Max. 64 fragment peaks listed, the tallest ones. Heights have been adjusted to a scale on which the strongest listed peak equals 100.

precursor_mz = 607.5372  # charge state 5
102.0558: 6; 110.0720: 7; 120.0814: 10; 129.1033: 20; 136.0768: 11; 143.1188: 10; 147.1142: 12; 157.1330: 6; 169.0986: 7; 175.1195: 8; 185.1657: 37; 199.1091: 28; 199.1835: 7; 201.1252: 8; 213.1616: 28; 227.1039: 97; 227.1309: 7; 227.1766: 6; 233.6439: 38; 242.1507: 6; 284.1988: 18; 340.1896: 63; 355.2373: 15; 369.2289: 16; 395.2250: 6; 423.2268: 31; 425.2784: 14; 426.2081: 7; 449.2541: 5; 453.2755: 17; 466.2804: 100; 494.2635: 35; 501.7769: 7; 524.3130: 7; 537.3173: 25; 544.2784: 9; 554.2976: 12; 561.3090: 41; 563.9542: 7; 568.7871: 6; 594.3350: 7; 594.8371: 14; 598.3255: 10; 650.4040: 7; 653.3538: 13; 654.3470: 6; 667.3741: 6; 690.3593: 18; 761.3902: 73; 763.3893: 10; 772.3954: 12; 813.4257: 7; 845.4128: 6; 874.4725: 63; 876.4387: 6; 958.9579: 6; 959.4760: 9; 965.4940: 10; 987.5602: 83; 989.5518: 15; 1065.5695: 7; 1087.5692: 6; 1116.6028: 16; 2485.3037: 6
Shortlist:
1. LVAALQATDAHGVATPAGWKPGDGVLAPPPR (0.90)
Modifications: none | Chemical formula: C137H217N39O39 | Matched intensity: 26% | Cleavages seen: 9 of 30 | Source protein: Peroxiredoxin (C3Y92_04570, A0A4P6HJC4) | Residues: 159-189 | Observed mass: 3032.650 Da | Order taken from the database: L1-V2, L5-Q6, A7-V25
Fragment matches: 110.0720 (immonium H) | 175.1195 (y1+) | 185.1657 (a2+) | 213.1616 (b2+) | 233.6439 (y4++) | 242.1507 (internal VAA) | 284.1988 (b3+) | 355.2373 (b4+) | 369.2289 (y3+) | 449.2541 (y4-NH3+) | 466.2804 (y4+) | 537.3173 (y5+) | 650.4040 (y6+) | 813.4257 (y25+++)

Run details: Conditions of this sample: material: cells; genotype: wild type; treatment: electron donor: methanol; dose: 20 mM; medium: sulfate basal medium with cobalt and vitamin B12; time: mid-exponential phase. Protein digestion was performed with trypsin. Instrument used: Orbitrap Exploris 480. Fragmentation used: HCD.